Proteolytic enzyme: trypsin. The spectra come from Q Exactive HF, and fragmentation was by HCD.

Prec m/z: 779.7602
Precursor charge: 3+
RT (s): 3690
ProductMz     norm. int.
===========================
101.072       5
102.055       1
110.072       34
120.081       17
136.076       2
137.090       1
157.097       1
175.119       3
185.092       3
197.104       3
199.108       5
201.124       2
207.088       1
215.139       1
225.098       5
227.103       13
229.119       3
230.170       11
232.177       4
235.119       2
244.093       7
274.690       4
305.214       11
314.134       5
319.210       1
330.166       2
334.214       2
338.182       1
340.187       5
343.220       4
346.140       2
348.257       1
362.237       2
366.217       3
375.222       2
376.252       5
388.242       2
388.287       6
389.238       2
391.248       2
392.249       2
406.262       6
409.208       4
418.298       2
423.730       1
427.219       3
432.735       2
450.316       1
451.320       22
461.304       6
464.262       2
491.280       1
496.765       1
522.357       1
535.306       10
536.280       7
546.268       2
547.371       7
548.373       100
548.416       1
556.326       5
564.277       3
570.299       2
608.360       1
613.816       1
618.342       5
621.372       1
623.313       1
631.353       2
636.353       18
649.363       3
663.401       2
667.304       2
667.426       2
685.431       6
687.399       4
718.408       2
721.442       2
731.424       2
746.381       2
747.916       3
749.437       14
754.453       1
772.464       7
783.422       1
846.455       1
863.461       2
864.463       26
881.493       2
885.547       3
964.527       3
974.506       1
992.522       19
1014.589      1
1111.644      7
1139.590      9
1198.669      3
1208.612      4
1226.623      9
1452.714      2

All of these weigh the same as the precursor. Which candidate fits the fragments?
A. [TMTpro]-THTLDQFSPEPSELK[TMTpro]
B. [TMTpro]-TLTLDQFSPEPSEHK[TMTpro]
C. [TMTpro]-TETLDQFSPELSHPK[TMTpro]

Selected: C, [TMTpro]-TETLDQFSPELSHPK[TMTpro]. How many b and y ions does each candidate match? 2 for A, 2 for B and 20 for C.

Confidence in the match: high
Interpreted peaks: 451.320 (y1); 548.373 (y2); 274.690 (y2^2+); 685.431 (y3); 343.220 (y3^2+); 772.464 (y4); 885.547 (y5); 1014.589 (y6); 1111.644 (y7); 556.326 (y7^2+); 1198.669 (y8); 406.262 (b1); 535.306 (b2); 636.353 (b3); 749.437 (b4); 864.463 (b5); 992.522 (b6); 1139.590 (b7); 1226.623 (b8); 1452.714 (b10); 754.453 (y4-H2O); 618.342 (b3-H2O); 731.424 (b4-H2O); 846.455 (b5-H2O); 974.506 (b6-H2O); 1208.612 (b8-H2O); 608.360 (a3); 721.442 (a4); 964.527 (a6); 157.097 (int SP-CO); 185.092 (int SP); 197.104 (int SH-CO); 199.108 (int PE-CO); 201.124 (int LS); 207.088 (int SH-H2O); 215.139 (int TL); 225.098 (int SH); 227.103 (int PE); 229.119 (int LD); 235.119 (int HP); 244.093 (int DQ); 314.134 (int SPE); 330.166 (int TLD); 338.182 (int LSH); 340.187 (int PEL); 427.219 (int SPEL); 564.277 (int PELSH); 101.072 (imm. Q); 102.055 (imm. E); 110.072 (imm. H); 120.081 (imm. F); 305.214 (tag ion)